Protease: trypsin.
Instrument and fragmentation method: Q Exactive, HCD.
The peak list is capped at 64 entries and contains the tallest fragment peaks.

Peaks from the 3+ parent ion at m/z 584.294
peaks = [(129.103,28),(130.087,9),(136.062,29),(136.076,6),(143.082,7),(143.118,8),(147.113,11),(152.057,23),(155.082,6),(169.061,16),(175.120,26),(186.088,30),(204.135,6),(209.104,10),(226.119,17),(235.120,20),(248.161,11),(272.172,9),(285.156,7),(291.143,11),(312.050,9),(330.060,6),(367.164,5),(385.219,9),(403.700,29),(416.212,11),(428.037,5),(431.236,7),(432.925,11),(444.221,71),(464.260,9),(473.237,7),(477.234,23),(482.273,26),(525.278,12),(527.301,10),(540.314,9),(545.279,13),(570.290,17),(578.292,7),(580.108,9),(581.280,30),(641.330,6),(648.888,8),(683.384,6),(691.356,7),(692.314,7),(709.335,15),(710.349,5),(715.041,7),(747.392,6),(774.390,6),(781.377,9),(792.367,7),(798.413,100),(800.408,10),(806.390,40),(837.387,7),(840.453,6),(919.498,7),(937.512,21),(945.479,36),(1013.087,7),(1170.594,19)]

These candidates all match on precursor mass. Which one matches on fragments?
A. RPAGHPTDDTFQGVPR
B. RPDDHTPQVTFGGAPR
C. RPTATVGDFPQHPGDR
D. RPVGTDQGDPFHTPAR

C (RPTATVGDFPQHPGDR). Matching the b and y ions to the spectrum gives 2 for A, 2 for B, 12 for C and 1 for D.

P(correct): 0.99
Annotated peaks: 798.413 [b8], 444.221 [y4], 806.390 [y7], 945.479 [b9], 581.280 [y5], 403.700 [y7^2], 175.120 [y1], 477.234 [y8^2], 235.120 [internal-HP], 1170.594 [b11], 226.119 [internal-PQ], 709.335 [y6], 291.143 [y5^2], 692.314 [y6-17], 578.292 [precursor-18^3], 155.082 [internal-PG], 683.384 [b7]